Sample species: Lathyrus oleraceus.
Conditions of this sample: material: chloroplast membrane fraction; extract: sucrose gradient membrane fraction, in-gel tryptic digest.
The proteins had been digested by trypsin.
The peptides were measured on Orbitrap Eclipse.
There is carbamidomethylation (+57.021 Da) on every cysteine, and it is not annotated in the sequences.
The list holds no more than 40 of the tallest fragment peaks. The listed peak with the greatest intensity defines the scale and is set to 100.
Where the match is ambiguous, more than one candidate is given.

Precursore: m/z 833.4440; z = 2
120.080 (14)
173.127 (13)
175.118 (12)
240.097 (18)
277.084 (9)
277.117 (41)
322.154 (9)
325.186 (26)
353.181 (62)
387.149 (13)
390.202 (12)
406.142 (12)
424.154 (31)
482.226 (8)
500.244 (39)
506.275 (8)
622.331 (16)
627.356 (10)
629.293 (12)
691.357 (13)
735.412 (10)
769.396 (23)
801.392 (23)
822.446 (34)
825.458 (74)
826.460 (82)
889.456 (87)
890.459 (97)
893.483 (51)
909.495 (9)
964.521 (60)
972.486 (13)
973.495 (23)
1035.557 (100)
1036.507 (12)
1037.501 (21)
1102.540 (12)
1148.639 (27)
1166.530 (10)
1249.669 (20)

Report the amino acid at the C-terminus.
Arginine [R].

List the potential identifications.
#1 ISSETIAAASLGQVYR | 99%

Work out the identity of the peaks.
{"173.13": "a2", "175.12": "y1", "622.33": "y5", "735.41": "y6", "822.45": "y7", "893.48": "y8", "964.52": "y9", "1035.56": "y10", "1148.64": "y11"}

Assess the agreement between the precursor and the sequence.
The calculated m/z equals 833.4440; accordingly, the error equals +0.1 ppm.

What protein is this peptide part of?
Protein ACTIVITY OF BC1 COMPLEX KINASE 1 (KIW84_060889, A0A9D4W2N7, Pisum sativum), residues 203 to 218.

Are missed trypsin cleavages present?
No missed cleavages.

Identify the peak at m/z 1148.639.
Peak at m/z 1148.639, assigned y11: the last 11 residues (IAAASLGQVYR), charge 1+.